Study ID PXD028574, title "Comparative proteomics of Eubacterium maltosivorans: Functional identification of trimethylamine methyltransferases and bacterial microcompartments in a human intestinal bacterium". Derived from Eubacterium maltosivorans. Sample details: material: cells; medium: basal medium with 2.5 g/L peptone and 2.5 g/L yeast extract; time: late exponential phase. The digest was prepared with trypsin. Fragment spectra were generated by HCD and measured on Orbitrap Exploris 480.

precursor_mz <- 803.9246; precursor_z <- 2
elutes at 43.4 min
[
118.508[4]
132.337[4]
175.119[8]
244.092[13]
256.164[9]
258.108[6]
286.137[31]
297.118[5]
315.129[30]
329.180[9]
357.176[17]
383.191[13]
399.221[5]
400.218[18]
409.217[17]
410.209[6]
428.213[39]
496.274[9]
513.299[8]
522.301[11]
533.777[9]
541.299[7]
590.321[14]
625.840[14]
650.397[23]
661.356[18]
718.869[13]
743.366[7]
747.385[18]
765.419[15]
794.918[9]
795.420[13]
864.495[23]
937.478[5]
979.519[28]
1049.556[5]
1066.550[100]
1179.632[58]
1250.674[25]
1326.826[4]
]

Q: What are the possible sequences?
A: LGDAALSDVDKIYAR 0.99

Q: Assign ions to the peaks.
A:
  175.119 y1
  244.092 internal GDA
  256.164 internal AAL
  258.108 internal DAA
  286.137 b3
  315.129 internal GDAA
  329.180 a4
  357.176 b4
  400.218 a5
  409.217 y3
  410.209 b5-H2O
  428.213 b5
  513.299 a6
  522.301 y4
  533.777 y9²⁺
  541.299 b6
  590.321 y10²⁺
  625.840 y11²⁺
  650.397 y5
  661.356 y12²⁺
  718.869 y13²⁺
  743.366 b8
  747.385 y14²⁺
  765.419 y6
  794.918 prec-H2O²⁺
  795.420 prec-NH3²⁺
  864.495 y7
  979.519 y8
  1066.550 y9
  1179.632 y10
  1250.674 y11

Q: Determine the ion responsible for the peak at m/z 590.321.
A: The signal at m/z 590.321 is annotated y10²⁺: the last 10 residues (LSDVDKIYAR), charge 2+.